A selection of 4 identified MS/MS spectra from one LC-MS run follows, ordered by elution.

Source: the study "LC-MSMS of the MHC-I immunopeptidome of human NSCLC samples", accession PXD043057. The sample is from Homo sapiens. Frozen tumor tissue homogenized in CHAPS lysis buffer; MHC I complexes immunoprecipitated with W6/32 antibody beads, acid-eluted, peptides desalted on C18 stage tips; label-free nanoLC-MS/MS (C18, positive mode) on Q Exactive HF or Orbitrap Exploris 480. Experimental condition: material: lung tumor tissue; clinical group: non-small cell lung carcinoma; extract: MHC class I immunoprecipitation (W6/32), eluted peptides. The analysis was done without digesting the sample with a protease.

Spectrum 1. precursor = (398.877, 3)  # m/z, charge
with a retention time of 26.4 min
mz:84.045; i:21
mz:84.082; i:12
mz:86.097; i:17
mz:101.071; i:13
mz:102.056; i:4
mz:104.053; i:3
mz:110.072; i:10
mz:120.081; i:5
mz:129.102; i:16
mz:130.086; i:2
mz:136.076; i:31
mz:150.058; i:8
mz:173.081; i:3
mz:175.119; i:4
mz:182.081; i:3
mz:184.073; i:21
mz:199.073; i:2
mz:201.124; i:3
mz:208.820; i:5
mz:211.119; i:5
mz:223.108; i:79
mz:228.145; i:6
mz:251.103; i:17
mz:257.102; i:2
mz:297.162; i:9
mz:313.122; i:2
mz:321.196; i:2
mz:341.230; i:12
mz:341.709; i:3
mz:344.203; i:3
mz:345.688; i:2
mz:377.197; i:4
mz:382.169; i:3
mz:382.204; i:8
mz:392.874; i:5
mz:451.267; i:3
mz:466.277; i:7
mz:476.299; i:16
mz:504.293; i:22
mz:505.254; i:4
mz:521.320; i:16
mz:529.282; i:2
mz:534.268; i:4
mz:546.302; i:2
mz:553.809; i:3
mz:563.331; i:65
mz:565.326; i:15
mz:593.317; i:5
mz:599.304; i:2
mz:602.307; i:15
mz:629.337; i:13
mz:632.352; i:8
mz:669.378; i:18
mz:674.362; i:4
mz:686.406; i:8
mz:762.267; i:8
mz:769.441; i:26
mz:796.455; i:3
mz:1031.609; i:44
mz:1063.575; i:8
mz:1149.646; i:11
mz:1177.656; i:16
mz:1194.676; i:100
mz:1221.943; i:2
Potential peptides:
  HRLGEPQARM (good)
Matched intensity: 15%
Order not fixed by the main ion series: R2-E5, A8-R9
Explained peaks:
mz:84.045; i:21; assignment:E-H2O immonium
mz:84.082; i:12; assignment:unassigned
mz:86.097; i:17; assignment:L/I immonium
mz:101.071; i:13; assignment:Q immonium
mz:102.056; i:4; assignment:E immonium
mz:104.053; i:3; assignment:M immonium
mz:110.072; i:10; assignment:H immonium
mz:120.081; i:5; assignment:unassigned
mz:129.102; i:16; assignment:unassigned
mz:130.086; i:2; assignment:unassigned
mz:136.076; i:31; assignment:unassigned
mz:150.058; i:8; assignment:y1
mz:173.081; i:3; assignment:unassigned
mz:175.119; i:4; assignment:unassigned
mz:182.081; i:3; assignment:unassigned
mz:184.073; i:21; assignment:unassigned
mz:199.073; i:2; assignment:unassigned
mz:201.124; i:3; assignment:unassigned
mz:208.820; i:5; assignment:unassigned
mz:211.119; i:5; assignment:unassigned
mz:223.108; i:79; assignment:unassigned
mz:228.145; i:6; assignment:unassigned
mz:251.103; i:17; assignment:unassigned
mz:257.102; i:2; assignment:unassigned
mz:297.162; i:9; assignment:b5++
mz:313.122; i:2; assignment:unassigned
mz:321.196; i:2; assignment:unassigned
mz:341.230; i:12; assignment:unassigned
mz:341.709; i:3; assignment:unassigned
mz:344.203; i:3; assignment:unassigned
mz:345.688; i:2; assignment:b6++
mz:377.197; i:4; assignment:y3
mz:382.169; i:3; assignment:unassigned
mz:382.204; i:8; assignment:unassigned
mz:392.874; i:5; assignment:p-H2O+++
mz:451.267; i:3; assignment:unassigned
mz:466.277; i:7; assignment:unassigned
mz:476.299; i:16; assignment:unassigned
mz:504.293; i:22; assignment:unassigned
mz:505.254; i:4; assignment:y4
mz:521.320; i:16; assignment:unassigned
mz:529.282; i:2; assignment:y9++
mz:534.268; i:4; assignment:unassigned
mz:546.302; i:2; assignment:unassigned
mz:553.809; i:3; assignment:unassigned
mz:563.331; i:65; assignment:unassigned
mz:565.326; i:15; assignment:unassigned
mz:593.317; i:5; assignment:b5
mz:599.304; i:2; assignment:unassigned
mz:602.307; i:15; assignment:y5
mz:629.337; i:13; assignment:unassigned
mz:632.352; i:8; assignment:unassigned
mz:669.378; i:18; assignment:unassigned
mz:674.362; i:4; assignment:unassigned
mz:686.406; i:8; assignment:unassigned
mz:762.267; i:8; assignment:unassigned
mz:769.441; i:26; assignment:unassigned
mz:796.455; i:3; assignment:unassigned
mz:1031.609; i:44; assignment:unassigned
mz:1063.575; i:8; assignment:unassigned
mz:1149.646; i:11; assignment:unassigned
mz:1177.656; i:16; assignment:unassigned
mz:1194.676; i:100; assignment:unassigned
mz:1221.943; i:2; assignment:unassigned
Further peaks fit a co-eluting peptide: ARIYQPKRY [z=3] - y1 182.081, b2 228.145, b3 341.230, y3 466.277, b4 504.293, y4 563.331, b5 632.352

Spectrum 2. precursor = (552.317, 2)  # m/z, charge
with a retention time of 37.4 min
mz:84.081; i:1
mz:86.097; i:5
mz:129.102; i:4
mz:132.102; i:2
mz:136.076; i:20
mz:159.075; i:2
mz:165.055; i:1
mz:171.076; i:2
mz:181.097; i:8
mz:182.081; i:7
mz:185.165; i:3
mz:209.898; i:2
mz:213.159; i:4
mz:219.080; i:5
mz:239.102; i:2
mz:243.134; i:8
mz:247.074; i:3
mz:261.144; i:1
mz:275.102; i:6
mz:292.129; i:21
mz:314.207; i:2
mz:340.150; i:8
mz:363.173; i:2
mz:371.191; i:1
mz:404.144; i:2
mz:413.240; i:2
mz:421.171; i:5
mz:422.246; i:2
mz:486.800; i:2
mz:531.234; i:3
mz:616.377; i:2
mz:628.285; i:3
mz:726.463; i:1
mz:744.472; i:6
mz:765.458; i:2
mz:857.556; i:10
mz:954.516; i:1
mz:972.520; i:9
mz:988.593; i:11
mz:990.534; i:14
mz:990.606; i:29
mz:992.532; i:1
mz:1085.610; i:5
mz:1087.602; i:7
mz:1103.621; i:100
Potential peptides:
  DMLKRKAEL (firm)
Matched intensity: 50%
Protein: Protein Daple (CCDC88C, Q9P219)
Order not fixed by the main ion series: R5-A7
Explained peaks:
mz:84.081; i:1; assignment:K-NH3 immonium
mz:86.097; i:5; assignment:L/I immonium
mz:129.102; i:4; assignment:unassigned
mz:132.102; i:2; assignment:y1
mz:136.076; i:20; assignment:unassigned
mz:159.075; i:2; assignment:unassigned
mz:165.055; i:1; assignment:unassigned
mz:171.076; i:2; assignment:unassigned
mz:181.097; i:8; assignment:unassigned
mz:182.081; i:7; assignment:unassigned
mz:185.165; i:3; assignment:unassigned
mz:209.898; i:2; assignment:unassigned
mz:213.159; i:4; assignment:unassigned
mz:219.080; i:5; assignment:a2
mz:239.102; i:2; assignment:unassigned
mz:243.134; i:8; assignment:y2-H2O
mz:247.074; i:3; assignment:b2
mz:261.144; i:1; assignment:y2
mz:275.102; i:6; assignment:unassigned
mz:292.129; i:21; assignment:unassigned
mz:314.207; i:2; assignment:unassigned
mz:340.150; i:8; assignment:unassigned
mz:363.173; i:2; assignment:unassigned
mz:371.191; i:1; assignment:unassigned
mz:404.144; i:2; assignment:unassigned
mz:413.240; i:2; assignment:b7-H2O++
mz:421.171; i:5; assignment:unassigned
mz:422.246; i:2; assignment:b7++
mz:486.800; i:2; assignment:unassigned
mz:531.234; i:3; assignment:unassigned
mz:616.377; i:2; assignment:y5
mz:628.285; i:3; assignment:unassigned
mz:726.463; i:1; assignment:y6-H2O
mz:744.472; i:6; assignment:y6
mz:765.458; i:2; assignment:unassigned
mz:857.556; i:10; assignment:y7
mz:954.516; i:1; assignment:b8-H2O
mz:972.520; i:9; assignment:b8
mz:988.593; i:11; assignment:y8
mz:990.534; i:14; assignment:unassigned
mz:990.606; i:29; assignment:unassigned
mz:992.532; i:1; assignment:unassigned
mz:1085.610; i:5; assignment:unassigned
mz:1087.602; i:7; assignment:unassigned
mz:1103.621; i:100; assignment:p

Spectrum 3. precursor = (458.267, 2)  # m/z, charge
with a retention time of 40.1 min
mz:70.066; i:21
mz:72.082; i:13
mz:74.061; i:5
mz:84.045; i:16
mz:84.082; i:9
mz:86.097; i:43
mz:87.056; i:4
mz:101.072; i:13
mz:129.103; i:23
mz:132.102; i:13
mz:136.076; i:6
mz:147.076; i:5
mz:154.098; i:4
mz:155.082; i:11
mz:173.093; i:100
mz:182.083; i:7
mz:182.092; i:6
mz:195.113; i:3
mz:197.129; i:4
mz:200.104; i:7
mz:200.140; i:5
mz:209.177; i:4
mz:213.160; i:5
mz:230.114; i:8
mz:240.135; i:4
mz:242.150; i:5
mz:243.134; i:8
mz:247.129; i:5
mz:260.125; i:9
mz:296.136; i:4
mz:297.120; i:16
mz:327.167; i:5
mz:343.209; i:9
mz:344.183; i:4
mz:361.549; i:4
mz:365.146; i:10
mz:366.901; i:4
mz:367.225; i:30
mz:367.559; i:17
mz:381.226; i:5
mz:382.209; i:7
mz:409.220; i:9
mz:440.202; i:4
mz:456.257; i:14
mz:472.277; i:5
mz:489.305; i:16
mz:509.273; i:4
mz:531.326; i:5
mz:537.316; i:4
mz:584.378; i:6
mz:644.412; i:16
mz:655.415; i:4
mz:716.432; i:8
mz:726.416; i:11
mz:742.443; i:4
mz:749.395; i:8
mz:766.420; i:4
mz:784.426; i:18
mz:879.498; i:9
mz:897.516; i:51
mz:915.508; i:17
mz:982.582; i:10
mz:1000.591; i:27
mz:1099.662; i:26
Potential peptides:
  QANIKTQL (good)
Matched intensity: 30%
Protein: Nucleoporin p54 (NUP54, Q7Z3B4)
Order not fixed by the main ion series: Q1-A2, N3-I4, K5-Q7
Explained peaks:
mz:70.066; i:21; assignment:unassigned
mz:72.082; i:13; assignment:unassigned
mz:74.061; i:5; assignment:T immonium
mz:84.045; i:16; assignment:Q-NH3 immonium
mz:84.082; i:9; assignment:K-NH3 immonium
mz:86.097; i:43; assignment:L/I immonium
mz:87.056; i:4; assignment:N immonium
mz:101.072; i:13; assignment:a1
mz:129.103; i:23; assignment:unassigned
mz:132.102; i:13; assignment:y1
mz:136.076; i:6; assignment:unassigned
mz:147.076; i:5; assignment:unassigned
mz:154.098; i:4; assignment:unassigned
mz:155.082; i:11; assignment:unassigned
mz:173.093; i:100; assignment:unassigned
mz:182.083; i:7; assignment:unassigned
mz:182.092; i:6; assignment:b2-H2O
mz:195.113; i:3; assignment:unassigned
mz:197.129; i:4; assignment:unassigned
mz:200.104; i:7; assignment:b2
mz:200.140; i:5; assignment:unassigned
mz:209.177; i:4; assignment:unassigned
mz:213.160; i:5; assignment:unassigned
mz:230.114; i:8; assignment:unassigned
mz:240.135; i:4; assignment:unassigned
mz:242.150; i:5; assignment:y2-H2O
mz:243.134; i:8; assignment:y2-NH3
mz:247.129; i:5; assignment:unassigned
mz:260.125; i:9; assignment:unassigned
mz:296.136; i:4; assignment:b3-H2O
mz:297.120; i:16; assignment:b3-NH3
mz:327.167; i:5; assignment:unassigned
mz:343.209; i:9; assignment:unassigned
mz:344.183; i:4; assignment:y3-NH3
mz:361.549; i:4; assignment:unassigned
mz:365.146; i:10; assignment:unassigned
mz:366.901; i:4; assignment:unassigned
mz:367.225; i:30; assignment:unassigned
mz:367.559; i:17; assignment:unassigned
mz:381.226; i:5; assignment:unassigned
mz:382.209; i:7; assignment:unassigned
mz:409.220; i:9; assignment:b4-H2O
mz:440.202; i:4; assignment:unassigned
mz:456.257; i:14; assignment:unassigned
mz:472.277; i:5; assignment:y4-NH3
mz:489.305; i:16; assignment:y4
mz:509.273; i:4; assignment:unassigned
mz:531.326; i:5; assignment:unassigned
mz:537.316; i:4; assignment:b5-H2O
mz:584.378; i:6; assignment:y5-H2O
mz:644.412; i:16; assignment:unassigned
mz:655.415; i:4; assignment:unassigned
mz:716.432; i:8; assignment:y6
mz:726.416; i:11; assignment:unassigned
mz:742.443; i:4; assignment:unassigned
mz:749.395; i:8; assignment:unassigned
mz:766.420; i:4; assignment:b7-H2O
mz:784.426; i:18; assignment:b7
mz:879.498; i:9; assignment:unassigned
mz:897.516; i:51; assignment:unassigned
mz:915.508; i:17; assignment:unassigned
mz:982.582; i:10; assignment:unassigned
mz:1000.591; i:27; assignment:unassigned
mz:1099.662; i:26; assignment:unassigned

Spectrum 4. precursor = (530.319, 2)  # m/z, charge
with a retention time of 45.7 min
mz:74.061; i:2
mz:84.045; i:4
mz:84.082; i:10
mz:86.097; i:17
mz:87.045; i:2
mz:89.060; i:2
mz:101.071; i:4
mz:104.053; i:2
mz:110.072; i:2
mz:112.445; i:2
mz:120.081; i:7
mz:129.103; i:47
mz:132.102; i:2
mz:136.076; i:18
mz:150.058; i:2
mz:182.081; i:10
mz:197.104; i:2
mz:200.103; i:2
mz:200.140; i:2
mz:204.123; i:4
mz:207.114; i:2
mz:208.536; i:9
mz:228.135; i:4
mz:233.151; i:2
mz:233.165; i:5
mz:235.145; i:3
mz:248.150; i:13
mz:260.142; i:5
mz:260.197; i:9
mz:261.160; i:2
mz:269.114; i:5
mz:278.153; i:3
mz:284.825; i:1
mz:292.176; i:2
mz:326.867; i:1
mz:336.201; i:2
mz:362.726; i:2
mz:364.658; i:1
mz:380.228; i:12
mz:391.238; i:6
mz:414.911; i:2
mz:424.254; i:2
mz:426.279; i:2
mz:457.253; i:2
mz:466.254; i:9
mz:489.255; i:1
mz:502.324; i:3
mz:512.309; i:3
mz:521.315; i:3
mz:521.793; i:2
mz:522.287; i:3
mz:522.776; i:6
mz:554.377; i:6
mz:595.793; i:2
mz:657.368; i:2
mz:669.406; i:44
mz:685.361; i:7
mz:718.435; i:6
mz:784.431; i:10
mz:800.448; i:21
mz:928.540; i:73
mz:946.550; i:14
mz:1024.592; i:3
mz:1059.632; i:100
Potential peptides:
  GRLVKDMKI (firm)
Matched intensity: 53%
Protein: Small ribosomal subunit protein uS5 (RPS2, P15880)
Order not fixed by the main ion series: G1-V4
Explained peaks:
mz:74.061; i:2; assignment:unassigned
mz:84.045; i:4; assignment:unassigned
mz:84.082; i:10; assignment:K-NH3 immonium
mz:86.097; i:17; assignment:L/I immonium
mz:87.045; i:2; assignment:unassigned
mz:89.060; i:2; assignment:unassigned
mz:101.071; i:4; assignment:unassigned
mz:104.053; i:2; assignment:M immonium
mz:110.072; i:2; assignment:unassigned
mz:112.445; i:2; assignment:unassigned
mz:120.081; i:7; assignment:unassigned
mz:129.103; i:47; assignment:unassigned
mz:132.102; i:2; assignment:y1
mz:136.076; i:18; assignment:unassigned
mz:150.058; i:2; assignment:unassigned
mz:182.081; i:10; assignment:unassigned
mz:197.104; i:2; assignment:b2-NH3
mz:200.103; i:2; assignment:unassigned
mz:200.140; i:2; assignment:unassigned
mz:204.123; i:4; assignment:unassigned
mz:207.114; i:2; assignment:unassigned
mz:208.536; i:9; assignment:unassigned
mz:228.135; i:4; assignment:unassigned
mz:233.151; i:2; assignment:unassigned
mz:233.165; i:5; assignment:unassigned
mz:235.145; i:3; assignment:unassigned
mz:248.150; i:13; assignment:unassigned
mz:260.142; i:5; assignment:unassigned
mz:260.197; i:9; assignment:y2
mz:261.160; i:2; assignment:unassigned
mz:269.114; i:5; assignment:unassigned
mz:278.153; i:3; assignment:unassigned
mz:284.825; i:1; assignment:unassigned
mz:292.176; i:2; assignment:unassigned
mz:326.867; i:1; assignment:unassigned
mz:336.201; i:2; assignment:unassigned
mz:362.726; i:2; assignment:unassigned
mz:364.658; i:1; assignment:unassigned
mz:380.228; i:12; assignment:unassigned
mz:391.238; i:6; assignment:y3
mz:414.911; i:2; assignment:unassigned
mz:424.254; i:2; assignment:unassigned
mz:426.279; i:2; assignment:b4
mz:457.253; i:2; assignment:unassigned
mz:466.254; i:9; assignment:unassigned
mz:489.255; i:1; assignment:unassigned
mz:502.324; i:3; assignment:unassigned
mz:512.309; i:3; assignment:unassigned
mz:521.315; i:3; assignment:p-H2O++
mz:521.793; i:2; assignment:unassigned
mz:522.287; i:3; assignment:unassigned
mz:522.776; i:6; assignment:unassigned
mz:554.377; i:6; assignment:b5
mz:595.793; i:2; assignment:unassigned
mz:657.368; i:2; assignment:unassigned
mz:669.406; i:44; assignment:b6
mz:685.361; i:7; assignment:unassigned
mz:718.435; i:6; assignment:unassigned
mz:784.431; i:10; assignment:unassigned
mz:800.448; i:21; assignment:b7
mz:928.540; i:73; assignment:b8
mz:946.550; i:14; assignment:unassigned
mz:1024.592; i:3; assignment:unassigned
mz:1059.632; i:100; assignment:p